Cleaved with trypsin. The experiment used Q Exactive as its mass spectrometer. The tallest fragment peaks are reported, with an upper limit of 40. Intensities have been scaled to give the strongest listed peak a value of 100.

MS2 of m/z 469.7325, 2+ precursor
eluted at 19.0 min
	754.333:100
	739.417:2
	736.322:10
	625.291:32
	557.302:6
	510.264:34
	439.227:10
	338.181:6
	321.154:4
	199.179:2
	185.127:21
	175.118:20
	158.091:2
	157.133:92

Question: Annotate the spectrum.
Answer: a2 157.133 | y1-NH3 158.091 | y1 175.118 | b2 185.127 | y2-NH3 321.154 | y2 338.181 | y3 439.227 | y4 510.264 | y5 625.291 | y6-H2O 736.322 | y6 754.333

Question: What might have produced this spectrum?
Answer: AIEDATYR [0.99]